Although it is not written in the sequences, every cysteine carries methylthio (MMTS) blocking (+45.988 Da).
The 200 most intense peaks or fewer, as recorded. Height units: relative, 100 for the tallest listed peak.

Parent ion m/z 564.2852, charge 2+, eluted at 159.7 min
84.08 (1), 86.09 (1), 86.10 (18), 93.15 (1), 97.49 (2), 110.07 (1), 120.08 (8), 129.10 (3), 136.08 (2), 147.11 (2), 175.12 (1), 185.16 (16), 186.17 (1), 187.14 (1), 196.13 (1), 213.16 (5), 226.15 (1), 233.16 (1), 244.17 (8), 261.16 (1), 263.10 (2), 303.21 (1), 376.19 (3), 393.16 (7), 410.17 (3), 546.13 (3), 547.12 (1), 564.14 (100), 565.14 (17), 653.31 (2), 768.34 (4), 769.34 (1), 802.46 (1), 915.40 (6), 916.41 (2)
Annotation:
- y1 +K, 147.11
- y2 +P, 244.17
- y3 +C, 393.16
- y5 +FI, 653.31
- y6 +D, 768.34
- y7 +F, 915.40
- b2 +VL, 213.16
- y1-H2O, 129.10
- y2-H2O, 226.15
- a2, 185.16
- int. LF-CO, 233.16
- int. LF, 261.16
- int. FD, 263.10
- int. LFD, 376.19
- int. FDF, 410.17
- imm(K-NH3), 84.08
- imm(L/I), 86.10
- imm(F), 120.08
- a2 iso1, 186.17
- y6 iso1, 769.34
- y7 iso1, 916.41
Rank 1: VLFDFICPK - 0.99
Modified residues: only the fixed ones; Monoisotopic mass: 1126.5555 Da; Share of listed intensity explained: 42%; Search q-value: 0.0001; Protein: Inositol hexakisphosphate and diphosphoinositol-pentakisphosphate kinase (VIP1, Q06685); Position in protein: 937-945; Organism: Saccharomyces cerevisiae; Order not shown by the fragments: V1-L2, F5-I6

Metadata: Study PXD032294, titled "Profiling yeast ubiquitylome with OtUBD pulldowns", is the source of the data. The sample was prepared from Saccharomyces cerevisiae. Enzymatic digestion was performed using trypsin. Which instrument? Q Exactive.